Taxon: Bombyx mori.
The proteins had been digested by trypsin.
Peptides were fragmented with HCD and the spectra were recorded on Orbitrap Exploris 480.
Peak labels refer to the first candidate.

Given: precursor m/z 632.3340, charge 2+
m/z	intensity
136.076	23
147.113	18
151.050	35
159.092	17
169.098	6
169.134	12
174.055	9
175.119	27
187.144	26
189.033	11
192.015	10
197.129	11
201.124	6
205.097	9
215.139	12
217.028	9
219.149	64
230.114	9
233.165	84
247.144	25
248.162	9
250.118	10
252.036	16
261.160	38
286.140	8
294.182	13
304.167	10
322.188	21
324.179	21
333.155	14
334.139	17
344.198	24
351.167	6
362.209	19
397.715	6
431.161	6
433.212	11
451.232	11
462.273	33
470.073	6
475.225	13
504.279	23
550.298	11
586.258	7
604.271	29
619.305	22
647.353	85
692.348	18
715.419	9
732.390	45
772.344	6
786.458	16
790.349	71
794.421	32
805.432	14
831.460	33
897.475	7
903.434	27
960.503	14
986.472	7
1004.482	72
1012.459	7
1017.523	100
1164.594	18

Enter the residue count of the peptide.
Residues: 11.

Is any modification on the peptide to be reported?
No, none.

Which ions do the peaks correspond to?
175.12 -> y1, 504.28 -> y4, 619.31 -> y5, 732.39 -> y6, 831.46 -> y7, 960.50 -> y8, 1017.52 -> y9, 1164.59 -> y10, 247.14 -> b2, 304.17 -> b3, 433.21 -> b4, 219.15 -> a2, 286.14 -> internal GEV, 334.14 -> internal FGE

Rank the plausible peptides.
VFGEVLDELSR (confident, 99%)

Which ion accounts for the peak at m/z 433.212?
Peak m/z 433.212 -> b4: the first 4 residues (VFGE), charge 1+.

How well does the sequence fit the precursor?
Calculation gives m/z 632.3326, hence an error of +2.2 ppm.

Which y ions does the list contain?
y1, y4, y5, y6, y7, y8, y9 and y10.